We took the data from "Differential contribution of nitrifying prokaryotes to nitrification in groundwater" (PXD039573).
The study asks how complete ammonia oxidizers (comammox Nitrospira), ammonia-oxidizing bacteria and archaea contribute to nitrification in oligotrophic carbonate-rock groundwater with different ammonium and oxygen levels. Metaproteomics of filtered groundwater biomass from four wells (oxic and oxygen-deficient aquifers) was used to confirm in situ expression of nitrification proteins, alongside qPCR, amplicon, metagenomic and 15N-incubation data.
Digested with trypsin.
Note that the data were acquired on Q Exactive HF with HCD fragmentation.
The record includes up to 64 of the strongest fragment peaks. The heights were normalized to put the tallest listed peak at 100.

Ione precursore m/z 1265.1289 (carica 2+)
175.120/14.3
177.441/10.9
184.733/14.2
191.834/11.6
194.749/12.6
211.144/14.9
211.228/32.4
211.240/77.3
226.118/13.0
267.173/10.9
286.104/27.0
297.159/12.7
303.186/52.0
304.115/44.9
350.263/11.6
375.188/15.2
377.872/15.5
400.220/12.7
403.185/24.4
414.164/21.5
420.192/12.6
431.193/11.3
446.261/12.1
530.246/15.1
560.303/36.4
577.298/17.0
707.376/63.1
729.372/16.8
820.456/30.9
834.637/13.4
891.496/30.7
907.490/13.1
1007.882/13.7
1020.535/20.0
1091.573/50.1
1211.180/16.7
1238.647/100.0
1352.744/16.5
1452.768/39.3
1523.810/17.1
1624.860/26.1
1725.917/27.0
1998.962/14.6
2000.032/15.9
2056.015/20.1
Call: TSDVAGDGTTTATIFAEAIFNEGLK (99%)
Chemical formula: C110H173N27O41
Calculated monoisotopic mass: 2528.2282 Da
Precursor mass error: +5.9 ppm
Share of listed intensity explained: 53%
Backbone bonds with an ion: 15 of 24
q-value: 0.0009
Precursor neutral mass: 2528.243 Da
Order taken from the database: T1-D3, G6-T9, T13-I14, E22-K25
Peak identities: 1238.647 (y11), 707.376 (y6), 1091.573 (y10), 304.115 (b3), 1452.768 (y13), 560.303 (y5), 820.456 (y7), 891.496 (y8), 286.104 (b3-H2O), 1725.917 (y16), 1624.860 (y15), 403.185 (b4), 2056.015 (y20), 1020.535 (y9), 1523.810 (y14), 375.188 (a4), 446.261 (y4)